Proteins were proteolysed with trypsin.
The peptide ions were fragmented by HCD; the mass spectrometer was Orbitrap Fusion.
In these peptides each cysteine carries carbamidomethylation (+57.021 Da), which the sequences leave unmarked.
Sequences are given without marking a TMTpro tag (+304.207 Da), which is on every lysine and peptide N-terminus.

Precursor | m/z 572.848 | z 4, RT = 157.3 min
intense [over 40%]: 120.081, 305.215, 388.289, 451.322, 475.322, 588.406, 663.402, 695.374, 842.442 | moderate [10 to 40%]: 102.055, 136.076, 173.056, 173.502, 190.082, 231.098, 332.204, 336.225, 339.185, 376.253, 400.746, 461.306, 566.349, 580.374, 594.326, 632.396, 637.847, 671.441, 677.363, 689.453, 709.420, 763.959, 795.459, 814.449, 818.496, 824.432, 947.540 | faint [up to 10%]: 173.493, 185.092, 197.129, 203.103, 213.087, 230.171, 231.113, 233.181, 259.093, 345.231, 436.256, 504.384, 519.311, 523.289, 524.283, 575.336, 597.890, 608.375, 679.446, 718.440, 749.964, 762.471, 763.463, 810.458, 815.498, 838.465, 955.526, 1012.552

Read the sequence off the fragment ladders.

The precursor sits at m/z 572.848 with charge 4+, so the neutral mass is 2287.363 Da.

Reading the y ions from the C-terminus, with water plus a proton (19.018) as the start:
y1 451.322: +432.304 = K(+304.21)
y2 566.349: +115.027 = D
y3 663.402: +97.053 = P
y4 762.471: +99.069 = V
Between the last y ion and the whole peptide (MH+): 1525.90 = a stretch of undetermined residues

b ladder, read from the N-terminal end, beginning with a proton (1.007):
b1 376.253: +375.246 = A with the terminal +304.21
b2 475.322: +99.069 = V
b3 588.406: +113.084 = L/I
b4 689.453: +101.047 = T
b5 818.496: +129.043 = E
b6 947.540: +129.044 = E

From b 947.540, y 762.471 and the neutral mass: 579.37 = maybe F + K(+304.21); order not shown

So far the sequence reads AVLTEE(579.37 Da)VPDK, with masses in place of the unread parts. Any L could be I.

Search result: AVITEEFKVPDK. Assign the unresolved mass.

579.37: FK[TMTpro], 579.371 by calculation
Whole peptide: calculated 2287.361 Da, measured 2287.363.

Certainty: almost certain
Explained peaks: 663.402 y3, 475.322 b2, 120.081 imm F, 588.406 b3, 451.322 y1, 305.215 whole tag, 947.540 b6, 763.959 b8 2+, 332.204 y3 2+, 376.253 b1, 566.349 y2, 671.441 b4-H2O, 818.496 b5, 689.453 b4, 709.420 internal EFK, 102.055 imm E, 231.098 internal TE, 259.093 internal EE, 762.471 y4, 213.087 internal PD, 838.465 internal EEFK, 203.103 internal TE-CO, 185.092 internal PD-CO, 679.446 internal FKV, 197.129 internal VP, 763.463 precursor 3+, 597.890 y5 2+